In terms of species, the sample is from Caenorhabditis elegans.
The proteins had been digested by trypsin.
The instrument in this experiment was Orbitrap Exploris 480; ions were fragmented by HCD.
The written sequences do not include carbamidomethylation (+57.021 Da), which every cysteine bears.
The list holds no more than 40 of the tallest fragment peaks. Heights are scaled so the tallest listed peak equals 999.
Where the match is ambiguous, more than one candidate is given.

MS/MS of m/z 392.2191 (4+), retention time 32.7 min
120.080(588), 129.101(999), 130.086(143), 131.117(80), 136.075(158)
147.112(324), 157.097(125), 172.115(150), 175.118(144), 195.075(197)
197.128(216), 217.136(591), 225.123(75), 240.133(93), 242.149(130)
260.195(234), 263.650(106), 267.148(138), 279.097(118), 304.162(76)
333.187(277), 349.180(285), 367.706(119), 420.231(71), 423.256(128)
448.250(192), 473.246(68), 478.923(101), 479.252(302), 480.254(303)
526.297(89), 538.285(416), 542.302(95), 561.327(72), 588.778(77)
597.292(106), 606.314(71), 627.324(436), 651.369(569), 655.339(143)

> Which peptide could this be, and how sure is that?
LQLEKDALEHELK
Chance of being right: 99%
Runners-up: none close

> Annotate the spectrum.
129.101 (y1-H2O), 130.086 (y1-NH3), 147.112 (y1), 225.123 (b2-NH3), 242.149 (b2), 260.195 (y2), 263.650 (y4²⁺), 420.231 (y7²⁺), 526.297 (y4), 606.314 (y10²⁺), 655.339 (y5)

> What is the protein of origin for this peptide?
Spindle-defective protein 5 (spd-5, P91349), residues 1013 to 1025.